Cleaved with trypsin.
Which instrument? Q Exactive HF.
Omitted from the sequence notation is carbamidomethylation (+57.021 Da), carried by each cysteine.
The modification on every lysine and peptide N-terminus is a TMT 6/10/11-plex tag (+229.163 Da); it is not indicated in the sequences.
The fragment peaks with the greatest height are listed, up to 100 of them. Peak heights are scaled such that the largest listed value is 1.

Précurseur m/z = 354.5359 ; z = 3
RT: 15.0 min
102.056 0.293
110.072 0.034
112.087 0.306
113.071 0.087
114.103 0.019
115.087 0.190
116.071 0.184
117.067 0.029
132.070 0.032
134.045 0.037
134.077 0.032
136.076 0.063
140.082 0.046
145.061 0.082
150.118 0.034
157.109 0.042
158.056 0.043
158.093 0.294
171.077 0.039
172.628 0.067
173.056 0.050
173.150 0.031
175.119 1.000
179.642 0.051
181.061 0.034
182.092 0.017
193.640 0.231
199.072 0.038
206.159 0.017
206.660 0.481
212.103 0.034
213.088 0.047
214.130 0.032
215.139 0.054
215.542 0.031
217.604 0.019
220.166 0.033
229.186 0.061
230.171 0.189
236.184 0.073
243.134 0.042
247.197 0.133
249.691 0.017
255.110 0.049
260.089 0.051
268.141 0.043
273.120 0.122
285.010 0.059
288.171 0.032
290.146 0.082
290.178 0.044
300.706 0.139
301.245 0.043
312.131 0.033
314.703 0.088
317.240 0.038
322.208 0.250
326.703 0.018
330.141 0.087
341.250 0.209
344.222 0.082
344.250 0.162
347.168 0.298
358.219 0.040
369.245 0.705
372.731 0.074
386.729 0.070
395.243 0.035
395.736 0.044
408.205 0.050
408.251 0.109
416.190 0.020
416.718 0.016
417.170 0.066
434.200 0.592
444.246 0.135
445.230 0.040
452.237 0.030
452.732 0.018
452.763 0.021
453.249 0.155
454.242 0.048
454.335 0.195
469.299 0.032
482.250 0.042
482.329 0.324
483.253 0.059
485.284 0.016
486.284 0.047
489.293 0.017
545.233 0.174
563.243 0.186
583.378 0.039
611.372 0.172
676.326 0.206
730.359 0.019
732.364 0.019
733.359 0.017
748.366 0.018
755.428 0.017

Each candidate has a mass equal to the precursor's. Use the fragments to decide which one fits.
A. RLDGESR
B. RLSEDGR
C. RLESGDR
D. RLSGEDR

RLESGDR (C). Totals of matched b and y ions: 5 for A, 7 for B, 12 for C and 8 for D.

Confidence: firm, 99%
Fragment ions:
175.12	y1
434.20	y4
482.33	b2-NH3
112.09	imm R-NH3
347.17	y3
158.09	y1-NH3
102.06	imm E
193.64	b1++
676.33	y6
230.17	tag ion
563.24	y5
545.23	y5-H2O
611.37	b3-NH3
444.25	b6++
273.12	y2-NH3
314.70	b3++
330.14	y3-NH3
145.06	int(SG)
290.15	y2
386.73	b5++
417.17	y4-NH3
215.14	int(LE-CO)
260.09	int(SGD)
173.06	int(GD)
157.11	y1-H2O
243.13	int(LE)
358.22	b4++
117.07	int(SG-CO)
416.19	y4-H2O
217.60	y4++
755.43	b5-NH3